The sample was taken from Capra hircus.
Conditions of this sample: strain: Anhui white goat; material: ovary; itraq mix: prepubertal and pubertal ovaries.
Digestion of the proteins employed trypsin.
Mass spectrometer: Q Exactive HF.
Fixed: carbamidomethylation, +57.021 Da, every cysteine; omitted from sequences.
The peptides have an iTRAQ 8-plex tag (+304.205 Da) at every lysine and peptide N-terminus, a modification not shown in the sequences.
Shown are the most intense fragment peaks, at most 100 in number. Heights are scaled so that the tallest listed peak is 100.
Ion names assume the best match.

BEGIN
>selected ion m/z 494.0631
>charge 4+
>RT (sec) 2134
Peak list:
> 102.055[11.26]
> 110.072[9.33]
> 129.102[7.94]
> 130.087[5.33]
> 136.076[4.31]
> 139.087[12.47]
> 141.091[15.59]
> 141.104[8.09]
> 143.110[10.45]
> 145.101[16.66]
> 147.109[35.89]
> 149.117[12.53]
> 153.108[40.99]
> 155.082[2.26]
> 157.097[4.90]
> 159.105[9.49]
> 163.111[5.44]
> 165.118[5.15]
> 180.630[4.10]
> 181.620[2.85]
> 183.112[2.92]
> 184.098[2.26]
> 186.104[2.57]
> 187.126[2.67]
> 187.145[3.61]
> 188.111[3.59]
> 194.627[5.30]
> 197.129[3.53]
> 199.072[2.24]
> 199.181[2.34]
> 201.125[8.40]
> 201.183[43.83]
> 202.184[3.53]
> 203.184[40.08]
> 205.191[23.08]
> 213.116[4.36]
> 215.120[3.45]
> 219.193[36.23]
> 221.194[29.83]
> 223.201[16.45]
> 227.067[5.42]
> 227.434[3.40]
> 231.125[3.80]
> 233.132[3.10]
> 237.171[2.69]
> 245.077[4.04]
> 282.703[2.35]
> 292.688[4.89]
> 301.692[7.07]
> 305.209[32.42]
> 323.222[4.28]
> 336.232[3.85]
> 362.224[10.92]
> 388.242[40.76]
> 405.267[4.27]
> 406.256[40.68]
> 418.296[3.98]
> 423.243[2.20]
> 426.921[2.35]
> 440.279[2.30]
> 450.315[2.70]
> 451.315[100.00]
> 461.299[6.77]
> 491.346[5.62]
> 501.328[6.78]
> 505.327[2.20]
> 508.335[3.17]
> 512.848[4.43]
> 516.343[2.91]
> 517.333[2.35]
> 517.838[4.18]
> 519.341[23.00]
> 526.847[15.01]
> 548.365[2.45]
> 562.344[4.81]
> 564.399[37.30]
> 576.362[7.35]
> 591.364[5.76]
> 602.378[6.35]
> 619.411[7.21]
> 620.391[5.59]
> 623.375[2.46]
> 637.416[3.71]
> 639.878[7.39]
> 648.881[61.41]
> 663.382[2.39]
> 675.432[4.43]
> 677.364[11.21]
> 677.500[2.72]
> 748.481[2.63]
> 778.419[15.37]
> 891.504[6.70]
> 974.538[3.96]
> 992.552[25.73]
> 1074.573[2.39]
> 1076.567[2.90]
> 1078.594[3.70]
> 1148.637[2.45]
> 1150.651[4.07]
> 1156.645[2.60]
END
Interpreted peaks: [(451.32, "y1"), (564.40, "y2"), (282.70, "y2^2+"), (406.26, "b1"), (519.34, "b2"), (620.39, "b3"), (526.85, "b4^2+"), (591.36, "b5^2+"), (648.88, "b6^2+"), (388.24, "y4-NH3^2+"), (501.33, "b2-H2O"), (602.38, "b3-H2O"), (517.84, "b4-H2O^2+"), (639.88, "b6-H2O^2+"), (491.35, "a2"), (778.42, "int(TKED)"), (102.06, "immonium E"), (305.21, "cleaved tag")]
What it could be:
1) TLTKEDIIK, 99%
Share of listed intensity explained: 39%
Bond coverage: 8 of 8
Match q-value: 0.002
Measured neutral mass: 1972.223 Da
Residues the ladder does not order: none